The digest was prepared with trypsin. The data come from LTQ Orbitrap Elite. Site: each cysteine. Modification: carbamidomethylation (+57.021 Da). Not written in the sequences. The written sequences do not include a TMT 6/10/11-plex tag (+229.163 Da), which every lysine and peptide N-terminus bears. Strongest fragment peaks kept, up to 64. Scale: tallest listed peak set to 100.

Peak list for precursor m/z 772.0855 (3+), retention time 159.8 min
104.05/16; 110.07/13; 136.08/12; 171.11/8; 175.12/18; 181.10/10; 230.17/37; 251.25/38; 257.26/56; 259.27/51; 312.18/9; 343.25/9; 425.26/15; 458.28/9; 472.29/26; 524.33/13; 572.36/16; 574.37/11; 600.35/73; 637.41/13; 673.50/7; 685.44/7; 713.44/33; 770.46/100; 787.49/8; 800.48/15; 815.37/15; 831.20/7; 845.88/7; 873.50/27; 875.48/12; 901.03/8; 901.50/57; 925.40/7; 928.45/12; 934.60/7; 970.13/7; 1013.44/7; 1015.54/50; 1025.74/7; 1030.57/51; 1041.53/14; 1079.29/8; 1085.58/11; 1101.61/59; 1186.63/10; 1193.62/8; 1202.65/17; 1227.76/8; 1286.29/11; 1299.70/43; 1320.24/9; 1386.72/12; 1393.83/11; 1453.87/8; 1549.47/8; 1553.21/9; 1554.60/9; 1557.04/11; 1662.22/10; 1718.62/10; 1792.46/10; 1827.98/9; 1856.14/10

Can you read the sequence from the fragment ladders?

Precursor neutral mass is 2313.235 Da (m/z 772.0855, charge state 3+).

y series, read from the C-terminus, beginning at water plus a proton (19.018):
y1 175.12: +156.10 = R
y2 312.18: +137.06 = H
y3 425.26: +113.08 = L/I
y4 524.33: +99.07 = V
y5 637.41: +113.08 = L/I
y6 800.48: +163.07 = Y
y8 1030.57: +230.09 = maybe E + T, or M + V; order not shown
y9 1101.61: +71.04 = A
y10 1202.65: +101.04 = T
y11 1299.70: +97.05 = P
Step from the final y ion to the whole peptide (MH+): 1014.54 = a gap of unknown composition

Take a proton (1.007) as the start and read the b series from the N-terminus:
b1 343.25: +342.24 = L/I with the terminal +229.16
b2 472.29: +129.04 = E
b3 600.35: +128.06 = Q
b4 713.44: +113.09 = L/I
b5 770.46: +57.02 = G
b6 901.50: +131.04 = M
b7 1015.54: +114.04 = N

Partial sequence: LEQLGMNPTA[230.09]YLVLHR. Leu and Ile weigh the same, so both are written L.

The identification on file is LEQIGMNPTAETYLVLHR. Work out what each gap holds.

230.09: ET, 230.090 by calculation
Total: 2313.235 Da calculated, 2313.235 Da from the precursor.

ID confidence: 99%
Annotation: 770.46 b(5) | 600.35 b(3) | 1101.61 y(9) | 901.50 b(6) | 1030.57 y(8) | 1015.54 b(7) | 1299.70 y(11) | 230.17 intact tag | 713.44 b(4) | 873.50 a(6) | 472.29 b(2) | 175.12 y(1) | 1202.65 y(10) | 104.05 immonium M | 572.36 a(3) | 425.26 y(3) | 800.48 y(6) | 524.33 y(4) | 110.07 immonium H | 637.41 y(5) | 136.08 immonium Y | 312.18 y(2) | 343.25 b(1) | 171.11 internal IG | 685.44 a(4)